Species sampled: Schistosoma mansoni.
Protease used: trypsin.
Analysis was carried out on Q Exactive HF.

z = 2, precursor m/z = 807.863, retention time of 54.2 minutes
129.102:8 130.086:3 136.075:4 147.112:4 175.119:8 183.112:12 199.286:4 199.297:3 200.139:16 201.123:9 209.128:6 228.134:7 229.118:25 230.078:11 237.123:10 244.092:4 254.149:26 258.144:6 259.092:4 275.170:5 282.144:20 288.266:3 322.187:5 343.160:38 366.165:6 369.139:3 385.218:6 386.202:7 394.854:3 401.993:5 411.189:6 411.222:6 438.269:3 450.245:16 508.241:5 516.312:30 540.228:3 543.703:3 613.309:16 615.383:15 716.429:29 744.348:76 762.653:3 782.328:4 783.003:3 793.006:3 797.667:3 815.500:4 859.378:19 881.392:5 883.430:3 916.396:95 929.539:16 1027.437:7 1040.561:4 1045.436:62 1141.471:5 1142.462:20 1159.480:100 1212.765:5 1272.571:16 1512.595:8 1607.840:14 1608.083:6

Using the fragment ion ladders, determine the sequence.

The uncharged mass of the precursor at m/z 807.863 (2+) is 1613.711 Da.

y series | from C-terminus | start H2O + H+ (19.018):
y1 175.119: +156.101 = R
y2 322.187: +147.068 = F
y3 450.245: +128.058 = Q
y4 613.309: +163.064 = Y
y5 744.348: +131.039 = M
y6 859.378: +115.030 = D
y7 916.396: +57.018 = G
y8 1045.436: +129.040 = E
y9 1159.480: +114.044 = N
y10 1272.571: +113.091 = L/I
Remaining mass between the last y ion and MH+: 342.15 = a gap of unknown composition

b ladder from the N-terminus, baseline proton = 1.007:
b2 229.118: +228.111 = tentatively D + L/I, or E + V, or M + P, order unknown
b3 343.160: +114.042 = N

That gives {228.111}NLNEGDMYQFR; these steps do not settle the rest. L is written for L/I.

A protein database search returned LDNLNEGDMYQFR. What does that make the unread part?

LD accounts for the 228.111 gap (calc. 228.111).
Its calculated mass is 1613.714 Da, and the precursor gives 1613.711.

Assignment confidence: very strong
Ions assigned: 175.119 = y1 | 322.187 = y2 | 450.245 = y3 | 613.309 = y4 | 744.348 = y5 | 859.378 = y6 | 916.396 = y7 | 1045.436 = y8 | 1159.480 = y9 | 1272.571 = y10 | 229.118 = b2 | 343.160 = b3 | 1027.437 = y8-H2O | 1141.471 = y9-H2O | 1142.462 = y9-NH3 | 201.123 = a2 | 200.139 = internal NL-CO | 228.134 = internal NL | 230.078 = internal DN | 244.092 = internal NE | 136.075 = imm Y